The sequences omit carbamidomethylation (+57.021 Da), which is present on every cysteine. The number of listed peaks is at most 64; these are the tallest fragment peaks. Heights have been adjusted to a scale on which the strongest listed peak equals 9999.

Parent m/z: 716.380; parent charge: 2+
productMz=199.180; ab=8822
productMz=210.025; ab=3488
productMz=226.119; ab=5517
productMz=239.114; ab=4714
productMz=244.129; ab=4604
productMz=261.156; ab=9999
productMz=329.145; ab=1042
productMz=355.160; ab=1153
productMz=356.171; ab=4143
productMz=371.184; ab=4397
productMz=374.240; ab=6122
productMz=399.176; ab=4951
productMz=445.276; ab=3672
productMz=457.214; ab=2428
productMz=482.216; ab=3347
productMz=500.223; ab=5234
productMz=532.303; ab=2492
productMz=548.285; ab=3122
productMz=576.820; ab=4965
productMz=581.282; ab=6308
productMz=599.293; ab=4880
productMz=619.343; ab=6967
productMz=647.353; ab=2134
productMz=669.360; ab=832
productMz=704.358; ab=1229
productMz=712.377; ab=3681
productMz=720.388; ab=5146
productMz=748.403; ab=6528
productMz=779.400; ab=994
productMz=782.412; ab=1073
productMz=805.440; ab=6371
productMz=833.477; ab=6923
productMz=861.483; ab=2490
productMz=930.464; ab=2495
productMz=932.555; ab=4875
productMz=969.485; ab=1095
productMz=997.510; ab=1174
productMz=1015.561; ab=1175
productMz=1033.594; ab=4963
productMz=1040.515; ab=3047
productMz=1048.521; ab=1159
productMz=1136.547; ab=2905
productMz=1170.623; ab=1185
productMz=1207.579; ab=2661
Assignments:
261.16  y2
374.24  y3
445.28  y4
532.30  y5
619.34  y6
720.39  y7
833.48  y8
932.56  y9
1033.59  y10
399.18  b3
500.22  b4
599.29  b5
712.38  b6
244.13  y2-NH3
1015.56  y10-H2O
576.82  y11-H2O^2+
482.22  b4-H2O
581.28  b5-H2O
969.49  b9-H2O
1040.52  b10-H2O
371.18  a3
239.11  internal-HT
Peptide: (+43.01)-FAHTVITSSALNK
Conf.: probable
Molecular formula: C63H102N18O20 | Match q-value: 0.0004 | Neutral mass: 1430.745 Da

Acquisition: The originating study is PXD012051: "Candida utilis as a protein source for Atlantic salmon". The material is from Salmo salar. Experimental condition: material: blood plasma. The peptides come from proteins digested with trypsin. Spectra were acquired on Q Exactive.